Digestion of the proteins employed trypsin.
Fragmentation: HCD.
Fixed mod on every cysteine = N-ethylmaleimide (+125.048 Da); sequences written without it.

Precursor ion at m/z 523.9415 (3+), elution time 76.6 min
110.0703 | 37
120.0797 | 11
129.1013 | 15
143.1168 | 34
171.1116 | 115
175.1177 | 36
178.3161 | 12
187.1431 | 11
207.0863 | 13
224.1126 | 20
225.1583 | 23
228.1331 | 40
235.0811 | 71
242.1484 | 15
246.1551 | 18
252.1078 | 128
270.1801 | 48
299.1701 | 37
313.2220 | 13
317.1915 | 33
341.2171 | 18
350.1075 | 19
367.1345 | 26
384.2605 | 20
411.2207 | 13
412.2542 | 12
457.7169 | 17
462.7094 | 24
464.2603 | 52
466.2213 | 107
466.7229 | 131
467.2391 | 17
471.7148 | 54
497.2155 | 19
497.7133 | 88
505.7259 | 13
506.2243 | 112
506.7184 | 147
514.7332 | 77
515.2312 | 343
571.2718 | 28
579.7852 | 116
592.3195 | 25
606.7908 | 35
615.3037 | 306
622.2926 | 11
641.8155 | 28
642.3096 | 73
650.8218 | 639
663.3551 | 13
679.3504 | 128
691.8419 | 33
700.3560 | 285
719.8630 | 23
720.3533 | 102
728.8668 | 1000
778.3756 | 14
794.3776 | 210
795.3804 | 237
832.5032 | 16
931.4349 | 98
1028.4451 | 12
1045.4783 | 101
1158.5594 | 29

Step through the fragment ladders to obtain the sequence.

Precursor at m/z 523.9415 and 3+, hence neutral mass 1568.803 Da.

y series, C-terminal end first, starting from the mass of water plus a proton (19.018):
y1 175.1177: +156.0999 = R
y2 246.1551: +71.0374 = A
y3 317.1915: +71.0364 = A
y4 464.2603: +147.0688 = F
y5 592.3195: +128.0592 = Q
y6 679.3504: +87.0309 = S
y7 794.3776: +115.0272 = D
y8 931.4349: +137.0573 = H
y9 1045.4783: +114.0434 = N
y10 1158.5594: +113.0811 = L/I
Step from the final y ion to the whole peptide (MH+): 411.25 = a gap that this step does not resolve

b ions: N-terminus first, starting mass one proton (1.007):
b2 171.1116: +170.1043 = possibly A + V, or G + L/I (order not shown)
b3 270.1801: +99.0685 = V
b4 341.2171: +71.0370 = A
b5 412.2542: +71.0371 = A

Putting the steps together: [170.1043]VAALNHDSQFAAR. This is not a full sequence. Leu and Ile weigh the same, so both are written L.

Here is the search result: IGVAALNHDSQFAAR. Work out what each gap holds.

The gap of 170.1043 is IG, calculated 170.106.
Calculated mass 1568.806 Da; observed 1568.803 Da.

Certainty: secure
Peak annotations:
110.0703,H immonium
120.0797,F immonium
143.1168,a2
171.1116,b2
175.1177,y1
224.1126,int NH-28
228.1331,int LN
242.1484,int VAA
246.1551,y2
252.1078,int NH
270.1801,b3
299.1701,int ALN
313.2220,a4
317.1915,y3
341.2171,b4
367.1345,int NHD
384.2605,a5
412.2542,b5
464.2603,y4
466.2213,y8^2+
467.2391,y13^3+
514.7332,y9-17^2+
571.2718,y10-17^2+
579.7852,y10^2+
592.3195,y5
606.7908,y11-17^2+
615.3037,y11^2+
641.8155,y12-18^2+
642.3096,y12-17^2+
650.8218,y12^2+
679.3504,y6
691.8419,y13-17^2+
700.3560,y13^2+
719.8630,y14-18^2+
720.3533,y14-17^2+
728.8668,y14^2+
794.3776,y7
931.4349,y8
1028.4451,y9-17
1045.4783,y9
1158.5594,y10